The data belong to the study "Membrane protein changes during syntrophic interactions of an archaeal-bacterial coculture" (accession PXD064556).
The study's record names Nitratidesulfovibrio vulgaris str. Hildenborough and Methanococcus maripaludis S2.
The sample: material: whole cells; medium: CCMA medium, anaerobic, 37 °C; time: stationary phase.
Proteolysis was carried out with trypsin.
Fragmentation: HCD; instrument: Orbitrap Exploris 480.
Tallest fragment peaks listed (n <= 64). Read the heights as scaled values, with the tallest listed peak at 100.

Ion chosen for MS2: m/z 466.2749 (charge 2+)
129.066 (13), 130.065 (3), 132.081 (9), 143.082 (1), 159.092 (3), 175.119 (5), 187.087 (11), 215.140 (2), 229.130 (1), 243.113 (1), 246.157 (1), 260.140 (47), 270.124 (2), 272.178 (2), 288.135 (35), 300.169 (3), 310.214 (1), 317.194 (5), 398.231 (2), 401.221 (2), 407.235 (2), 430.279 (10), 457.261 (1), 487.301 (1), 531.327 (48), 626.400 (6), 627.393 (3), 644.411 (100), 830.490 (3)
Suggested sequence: TWLTLAAR
Match probability: 0.50
Alternatives: TWLTIAAR, probability 0.50
Peaks accounted for, assuming the first:
- 644.41: y6
- 531.33: y5
- 260.14: a2
- 288.14: b2
- 430.28: y4
- 626.40: y6-H2O
- 175.12: y1
- 317.19: y3
- 159.09: imm W
- 830.49: y7
- 300.17: y3-NH3
- 407.24: y7-NH3++
- 401.22: b3
- 215.14: LT internal
- 270.12: b2-H2O
- 246.16: y2
- 229.13: y2-NH3
- 143.08: AA internal